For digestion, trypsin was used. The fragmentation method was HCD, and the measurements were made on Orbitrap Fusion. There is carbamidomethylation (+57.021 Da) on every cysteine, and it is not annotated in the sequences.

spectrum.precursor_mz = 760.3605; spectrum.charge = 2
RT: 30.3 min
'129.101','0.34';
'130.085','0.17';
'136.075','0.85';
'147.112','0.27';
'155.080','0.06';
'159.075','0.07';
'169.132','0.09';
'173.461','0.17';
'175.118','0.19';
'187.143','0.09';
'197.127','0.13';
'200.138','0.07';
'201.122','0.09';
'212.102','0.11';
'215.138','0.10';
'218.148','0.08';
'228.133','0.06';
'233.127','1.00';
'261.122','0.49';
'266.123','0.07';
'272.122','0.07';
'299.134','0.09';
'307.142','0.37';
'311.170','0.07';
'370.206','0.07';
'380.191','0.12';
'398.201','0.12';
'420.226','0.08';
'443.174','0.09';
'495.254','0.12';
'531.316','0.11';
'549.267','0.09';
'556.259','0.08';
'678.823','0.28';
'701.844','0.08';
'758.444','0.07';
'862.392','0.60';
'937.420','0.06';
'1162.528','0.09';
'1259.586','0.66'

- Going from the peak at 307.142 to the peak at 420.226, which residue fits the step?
  Delta = 113.084; match: leucine or isoleucine (L/I) (residue mass 113.084).

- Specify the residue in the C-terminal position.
  Lysine, written K.

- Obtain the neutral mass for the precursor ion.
  1518.706 Da, where the mass equals 2 times (m/z − 1.00728).

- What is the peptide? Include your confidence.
  YPPGGSVPTDEICK
Confidence: 99%
Next best: n/a

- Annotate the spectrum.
  129.101 y1-H2O; 130.085 y1-NH3; 136.075 immonium Y; 147.112 y1; 155.080 internal-PG; 169.132 internal-VP-CO; 197.127 internal-VP; 212.102 internal-PGG; 233.127 a2; 261.122 b2; 299.134 internal-PGGS; 307.142 y2; 398.201 internal-PGGSV; 420.226 y3; 443.174 internal-PTDE; 495.254 internal-PPGGSV; 549.267 y4; 556.259 internal-PTDEI; 678.823 y13(2+); 862.392 y7; 1162.528 y11; 1259.586 y12

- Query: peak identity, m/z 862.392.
  At m/z 862.392: y7, corresponding to the last 7 residues (PTDEICK), charge 1+.